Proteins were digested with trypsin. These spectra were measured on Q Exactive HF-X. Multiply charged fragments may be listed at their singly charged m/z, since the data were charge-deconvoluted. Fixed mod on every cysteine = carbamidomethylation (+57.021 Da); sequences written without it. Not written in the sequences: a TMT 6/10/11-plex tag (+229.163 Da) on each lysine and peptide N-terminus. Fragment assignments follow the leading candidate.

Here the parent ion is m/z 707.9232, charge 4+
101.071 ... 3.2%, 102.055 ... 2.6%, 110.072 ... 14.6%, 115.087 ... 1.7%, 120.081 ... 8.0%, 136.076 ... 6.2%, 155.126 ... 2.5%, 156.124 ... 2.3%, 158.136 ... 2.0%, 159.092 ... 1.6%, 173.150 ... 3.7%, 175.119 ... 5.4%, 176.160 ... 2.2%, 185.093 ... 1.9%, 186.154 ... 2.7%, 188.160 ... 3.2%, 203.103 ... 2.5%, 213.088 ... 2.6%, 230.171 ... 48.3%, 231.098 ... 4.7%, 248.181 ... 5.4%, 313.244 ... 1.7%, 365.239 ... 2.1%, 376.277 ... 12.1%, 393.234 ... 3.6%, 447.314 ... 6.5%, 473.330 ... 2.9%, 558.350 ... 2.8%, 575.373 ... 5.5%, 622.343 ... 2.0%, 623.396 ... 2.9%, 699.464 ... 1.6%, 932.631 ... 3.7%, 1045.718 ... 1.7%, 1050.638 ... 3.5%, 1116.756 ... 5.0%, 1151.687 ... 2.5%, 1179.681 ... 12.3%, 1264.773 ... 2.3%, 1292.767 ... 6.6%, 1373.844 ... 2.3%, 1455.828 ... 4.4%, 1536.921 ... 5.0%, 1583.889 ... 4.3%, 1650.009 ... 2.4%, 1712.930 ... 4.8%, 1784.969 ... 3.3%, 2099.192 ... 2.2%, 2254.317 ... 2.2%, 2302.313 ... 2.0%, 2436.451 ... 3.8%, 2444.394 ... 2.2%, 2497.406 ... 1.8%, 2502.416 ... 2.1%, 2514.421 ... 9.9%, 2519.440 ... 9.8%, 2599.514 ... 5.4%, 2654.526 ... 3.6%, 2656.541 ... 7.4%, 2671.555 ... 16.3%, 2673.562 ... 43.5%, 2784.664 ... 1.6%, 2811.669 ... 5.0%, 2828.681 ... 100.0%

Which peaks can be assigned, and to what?
y1+ (376.277), y2+ (447.314), y3+ (575.373), y4+ (932.631), y5+ (1045.718), y6+ (1116.756), y7++ (623.396), y8+ (1373.844), y9+ (1536.921), y10+ (1650.009), y15+ (2436.451), b1+ (393.234), b3+ (622.343), b5+ (1050.638), b6+ (1179.681), b7+ (1292.767), b8+ (1455.828), b9+ (1583.889), b10+ (1712.930), b13+ (2254.317), y3-NH3+ (558.350), a1+ (365.239), a6+ (1151.687), a7+ (1264.773), parent+ (2828.681), Q immonium (101.071), E immonium (102.055), Y immonium (136.076), whole tag (230.171)

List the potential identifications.
1. YTQAKEIYQEALKQAK: 99%

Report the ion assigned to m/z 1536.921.
The ion y9+ accounts for m/z 1536.921: the last 9 residues (YQEALKQAK), charge 1+.

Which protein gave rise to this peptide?
Tetratricopeptide repeat protein 19, mitochondrial (TTC19, Q6DKK2), residues 334 to 349.